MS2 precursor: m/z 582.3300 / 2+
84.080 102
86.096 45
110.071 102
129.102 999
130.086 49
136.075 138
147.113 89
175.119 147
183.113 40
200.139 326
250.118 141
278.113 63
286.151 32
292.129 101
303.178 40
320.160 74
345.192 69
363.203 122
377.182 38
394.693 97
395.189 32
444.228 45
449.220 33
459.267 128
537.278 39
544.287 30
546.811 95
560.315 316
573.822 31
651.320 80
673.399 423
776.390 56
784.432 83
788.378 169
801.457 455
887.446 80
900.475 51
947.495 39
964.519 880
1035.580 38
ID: AKYQLTGVQR, firm
Bond coverage: 8 of 9; Observed mass: 1162.645 Da; Order taken from the database: G7-V8
Fragment assignments: 175.119 y1+; 303.178 y2+; 459.267 y4+; 560.315 y5+; 673.399 y6+; 801.457 y7+; 964.519 y8+; 546.811 y9++; 200.139 b2+; 363.203 b3+; 286.151 y2-NH3+; 784.432 y7-NH3+; 947.495 y8-NH3+; 183.113 b2-NH3+; 345.192 b3-H2O+; 573.822 parent-NH3++; 292.129 internal YQ; 84.080 immonium K-NH3; 86.096 immonium L/I; 136.075 immonium Y

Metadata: Sample organism: Prevotella intermedia ATCC 25611 = DSM 20706. Proteins were digested with trypsin. For these measurements the instrument was Orbitrap Fusion Lumos.